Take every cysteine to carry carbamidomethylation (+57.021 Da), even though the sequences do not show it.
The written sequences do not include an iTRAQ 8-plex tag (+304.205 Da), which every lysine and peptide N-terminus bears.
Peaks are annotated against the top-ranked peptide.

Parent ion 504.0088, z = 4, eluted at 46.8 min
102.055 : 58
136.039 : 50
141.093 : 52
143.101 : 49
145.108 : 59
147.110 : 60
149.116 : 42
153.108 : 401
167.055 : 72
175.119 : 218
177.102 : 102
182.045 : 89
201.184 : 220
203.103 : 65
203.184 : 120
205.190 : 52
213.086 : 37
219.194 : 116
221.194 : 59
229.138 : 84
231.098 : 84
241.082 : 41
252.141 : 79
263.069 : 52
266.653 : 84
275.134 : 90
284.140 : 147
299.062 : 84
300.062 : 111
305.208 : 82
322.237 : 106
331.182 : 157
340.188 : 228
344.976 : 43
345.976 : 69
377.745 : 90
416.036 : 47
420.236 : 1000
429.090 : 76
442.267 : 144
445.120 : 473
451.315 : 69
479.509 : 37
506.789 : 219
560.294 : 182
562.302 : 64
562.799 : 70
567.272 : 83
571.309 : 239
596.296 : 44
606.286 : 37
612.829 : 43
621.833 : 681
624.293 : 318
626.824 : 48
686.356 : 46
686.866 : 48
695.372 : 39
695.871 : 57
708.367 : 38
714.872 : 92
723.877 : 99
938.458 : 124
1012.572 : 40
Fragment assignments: y1+ at 175.119; y3++ at 377.745; y4++ at 442.267; y5+ at 1012.572; y5++ at 506.789; y6++ at 571.309; y7++ at 621.833; y8++ at 695.372; y9++ at 723.877; b1+ at 420.236; b2+ at 567.272; b3+ at 624.293; y6-H2O++ at 562.302; y6-NH3++ at 562.799; y7-H2O++ at 612.829; y8-H2O++ at 686.356; y9-H2O++ at 714.872; b3-CH4SO+ at 560.294; b3-H2O+ at 606.286; a3+ at 596.296; TE-CO internal at 203.103; TE-H2O internal at 213.086; TE internal at 231.098; imm(E) at 102.055; intact tag at 305.208; y8-H2O++ isotope at 686.866; y8++ isotope at 695.871
Proposed peptide: DM(ox)GFTEEEFKR, probability 0.99
Chemical formula: C74[13C]14H137N21[15N]2O28S | Calculated monoisotopic mass: 2012.0135 Da | Cleavages seen: 9 of 10 | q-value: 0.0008 | Precursor neutral mass: 2012.006 Da | Order not fixed by the main ion series: F9-K10

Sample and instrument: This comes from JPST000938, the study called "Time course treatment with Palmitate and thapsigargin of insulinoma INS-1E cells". Source species: Rattus rattus. Conditions of this sample: material: INS-1E insulinoma cells; strain: INS-1E. The digestion used trypsin. Mass spectrometer LTQ Orbitrap Velos, fragmentation HCD.